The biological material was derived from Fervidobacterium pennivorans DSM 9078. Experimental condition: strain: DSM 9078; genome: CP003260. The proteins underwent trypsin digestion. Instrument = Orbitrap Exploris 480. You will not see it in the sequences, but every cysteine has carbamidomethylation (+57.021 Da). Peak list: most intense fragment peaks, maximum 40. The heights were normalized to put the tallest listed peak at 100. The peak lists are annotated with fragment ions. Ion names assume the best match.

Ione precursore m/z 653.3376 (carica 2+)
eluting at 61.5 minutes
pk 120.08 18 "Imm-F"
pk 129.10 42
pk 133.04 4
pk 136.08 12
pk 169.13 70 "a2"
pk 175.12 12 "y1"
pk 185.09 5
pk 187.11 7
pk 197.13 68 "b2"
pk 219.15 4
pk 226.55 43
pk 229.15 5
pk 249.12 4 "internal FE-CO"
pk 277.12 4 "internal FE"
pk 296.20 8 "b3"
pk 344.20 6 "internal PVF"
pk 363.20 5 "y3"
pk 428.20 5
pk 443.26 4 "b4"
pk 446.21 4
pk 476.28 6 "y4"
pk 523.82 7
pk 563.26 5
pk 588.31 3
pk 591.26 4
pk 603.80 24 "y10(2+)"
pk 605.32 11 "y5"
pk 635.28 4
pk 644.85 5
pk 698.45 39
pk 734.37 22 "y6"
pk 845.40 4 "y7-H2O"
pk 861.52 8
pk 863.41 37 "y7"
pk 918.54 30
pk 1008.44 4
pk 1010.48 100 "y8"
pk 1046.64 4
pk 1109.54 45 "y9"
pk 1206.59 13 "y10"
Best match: VPVFEEEITSR
Conf.: 0.99
Elemental formula: C58H92N14O20
Theoretical neutral mass: 1304.6612 Da
Matched intensity: 65%
Bond coverage: 9 of 10
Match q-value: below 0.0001
Protein match: Uncharacterized protein (Ferpe_1834, H9UEE2)
Location: 205-215
Organism: Fervidobacterium pennivorans
Observed mass: 1304.661 Da
Stretches of unproven order: T9-S10